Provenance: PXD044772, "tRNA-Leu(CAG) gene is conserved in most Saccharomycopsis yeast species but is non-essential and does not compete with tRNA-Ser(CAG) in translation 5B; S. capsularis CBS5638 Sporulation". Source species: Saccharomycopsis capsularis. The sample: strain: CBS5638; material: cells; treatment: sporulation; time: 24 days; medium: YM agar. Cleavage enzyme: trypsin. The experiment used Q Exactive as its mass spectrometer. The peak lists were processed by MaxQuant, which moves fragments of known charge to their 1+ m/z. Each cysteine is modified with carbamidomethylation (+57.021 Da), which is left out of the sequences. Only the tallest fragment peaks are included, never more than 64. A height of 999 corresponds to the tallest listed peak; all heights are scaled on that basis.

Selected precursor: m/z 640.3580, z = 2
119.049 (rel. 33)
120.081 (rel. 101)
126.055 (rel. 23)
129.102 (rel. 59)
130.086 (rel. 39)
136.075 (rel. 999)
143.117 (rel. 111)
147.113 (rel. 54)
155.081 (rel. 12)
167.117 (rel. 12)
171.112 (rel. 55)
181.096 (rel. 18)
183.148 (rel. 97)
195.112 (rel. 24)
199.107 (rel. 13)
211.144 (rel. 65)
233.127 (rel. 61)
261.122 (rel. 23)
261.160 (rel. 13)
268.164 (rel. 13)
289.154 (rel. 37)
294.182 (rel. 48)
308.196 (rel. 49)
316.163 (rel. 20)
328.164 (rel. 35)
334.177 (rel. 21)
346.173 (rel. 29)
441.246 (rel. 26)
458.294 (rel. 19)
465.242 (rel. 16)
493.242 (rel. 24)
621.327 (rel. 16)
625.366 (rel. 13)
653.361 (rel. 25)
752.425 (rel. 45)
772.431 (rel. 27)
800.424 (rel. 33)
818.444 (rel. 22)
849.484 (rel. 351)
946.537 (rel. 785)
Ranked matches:
1. GLYPPIPTFFK | 99%
Calculated monoisotopic mass: 1278.7012 Da; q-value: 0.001; From protein: Aldolase (DASC09_009870, A0AAV5QGD9); Residues: 8-18; Precursor neutral mass: 1278.701 Da; Cleavage: one end was not made by the enzyme; Order not shown by the fragments: G1-L2, I6-T8
Matched peaks: F immonium 120.081; y1-H2O+ 129.102; y1-NH3+ 130.086; Y immonium 136.075; a2+ 143.117; y1+ 147.113; int PP-CO 167.117; b2+ 171.112; int PT-H2O 181.096; int PI-CO 183.148; int PP 195.112; int PT 199.107; int PI 211.144; int YP-CO 233.127; int YP 261.122; y2+ 294.182; int PPI 308.196; b3-H2O+ 316.163; int PTF-H2O 328.164; b3+ 334.177; int PTF 346.173; y3+ 441.246; int PTFF 493.242; y5-H2O+ 621.327; int PPIPTF 653.361; y6+ 752.425; y7+ 849.484; y8+ 946.537